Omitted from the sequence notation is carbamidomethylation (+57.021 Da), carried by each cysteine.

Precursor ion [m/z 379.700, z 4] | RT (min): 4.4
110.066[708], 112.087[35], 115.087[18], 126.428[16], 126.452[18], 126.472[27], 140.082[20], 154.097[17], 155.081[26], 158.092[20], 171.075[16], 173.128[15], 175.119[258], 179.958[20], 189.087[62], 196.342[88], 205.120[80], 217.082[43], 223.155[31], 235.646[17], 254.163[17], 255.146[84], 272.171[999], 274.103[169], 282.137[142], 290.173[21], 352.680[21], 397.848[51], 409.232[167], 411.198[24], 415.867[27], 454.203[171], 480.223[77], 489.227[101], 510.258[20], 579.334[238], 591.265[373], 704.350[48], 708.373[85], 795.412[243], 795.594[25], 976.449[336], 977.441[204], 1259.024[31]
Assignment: QADRHISEGLHPR
Confidence in the match: high, 99%
Modified residues: none
Elemental formula: C63H102N24O20
Share of listed intensity explained: 72%
Bonds covered: 6 of 12
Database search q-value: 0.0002
Source protein: T-complex protein 1 subunit zeta (SMACR_06051, A0A8S8ZLC5)
Protein positions: 105-117
Species: Sordaria macrospora
Neutral mass: 1514.771 Da
Order not shown by the fragments: Q1-I6, G9-L10
Peaks accounted for: 175.12 is y1, 272.17 is y2, 409.23 is y3, 205.12 is y3++, 579.33 is y5, 290.17 is y5++, 708.37 is y6, 795.41 is y7, 158.09 is y1-NH3, 254.16 is y2-H2O, 255.15 is y2-NH3, 454.20 is b4-NH3, 591.27 is b5-NH3, 704.35 is b6-NH3, 352.68 is b6-NH3++, 976.45 is b9-H2O, 977.44 is b9-NH3, 489.23 is b9-NH3++, 189.09 is internal SE-CO, 217.08 is internal SE, 274.10 is internal SEG, 112.09 is Imm-R-NH3

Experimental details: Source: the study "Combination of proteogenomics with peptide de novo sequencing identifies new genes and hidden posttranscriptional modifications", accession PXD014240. The sample was obtained from Sordaria macrospora. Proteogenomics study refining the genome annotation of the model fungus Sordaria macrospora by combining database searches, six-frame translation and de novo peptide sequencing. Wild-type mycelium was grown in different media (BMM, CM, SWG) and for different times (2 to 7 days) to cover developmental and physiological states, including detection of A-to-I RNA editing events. The sample: strain: R19027 (wild type); genotype: wild type; genome: PRJNA391581; material: mycelium; time: 7 days; medium: BMM liquid medium; method: trypsin digestion, pH 8. enzyme=trypsin.